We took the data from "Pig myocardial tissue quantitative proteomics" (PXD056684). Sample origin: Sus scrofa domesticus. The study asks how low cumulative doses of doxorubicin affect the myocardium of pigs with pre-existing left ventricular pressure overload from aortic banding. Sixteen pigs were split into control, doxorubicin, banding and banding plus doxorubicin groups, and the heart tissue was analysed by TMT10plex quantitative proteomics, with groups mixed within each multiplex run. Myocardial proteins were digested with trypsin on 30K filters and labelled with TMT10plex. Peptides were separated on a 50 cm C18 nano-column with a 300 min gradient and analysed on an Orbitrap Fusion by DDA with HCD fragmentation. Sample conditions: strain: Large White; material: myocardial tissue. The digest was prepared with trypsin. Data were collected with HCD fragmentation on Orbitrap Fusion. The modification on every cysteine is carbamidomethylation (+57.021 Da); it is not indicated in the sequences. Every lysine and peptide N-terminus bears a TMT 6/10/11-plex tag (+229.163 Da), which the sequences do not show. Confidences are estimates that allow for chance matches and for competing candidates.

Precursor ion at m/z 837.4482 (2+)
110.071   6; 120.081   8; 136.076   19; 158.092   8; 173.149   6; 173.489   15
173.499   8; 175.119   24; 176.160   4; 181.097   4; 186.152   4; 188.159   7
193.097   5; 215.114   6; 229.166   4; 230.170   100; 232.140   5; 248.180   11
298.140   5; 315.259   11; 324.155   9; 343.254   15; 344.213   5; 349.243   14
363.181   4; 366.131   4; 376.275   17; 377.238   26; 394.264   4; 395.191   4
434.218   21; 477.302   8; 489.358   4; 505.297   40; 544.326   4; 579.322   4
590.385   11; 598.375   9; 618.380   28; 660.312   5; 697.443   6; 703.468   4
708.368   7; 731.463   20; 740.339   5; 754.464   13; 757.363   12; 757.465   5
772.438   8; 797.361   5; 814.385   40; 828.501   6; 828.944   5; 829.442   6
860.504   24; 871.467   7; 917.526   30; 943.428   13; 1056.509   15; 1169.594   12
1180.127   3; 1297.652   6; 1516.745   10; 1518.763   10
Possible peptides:
- FQLLEGPPEAMGR: almost certain
Formula: C72[13C]4H121N18[15N]O21S
Monoisotopic mass: 1672.8810 Da
Mass error: +0.5 ppm
Share of listed intensity explained: 67%
Bonds covered: 11 of 12
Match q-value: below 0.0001
Precursor neutral mass: 1672.882 Da
Ion assignments:
immonium F: 120.081
y1-NH3: 158.092
y1: 175.119
y2-NH3: 215.114
intact tag: 230.170
y2: 232.140
int(PEA): 298.140
int(PPE): 324.155
a1: 349.243
y3: 363.181
b1: 377.238
int(PPEA): 395.191
y4: 434.218
a2: 477.302
b2: 505.297
a3: 590.385
b3: 618.380
y6: 660.312
a4: 703.468
b4: 731.463
y7-NH3: 740.339
y7: 757.363
y8-NH3: 797.361
y8: 814.385
b5: 860.504
b6: 917.526
y9: 943.428
y10: 1056.509
y11: 1169.594
y12: 1297.652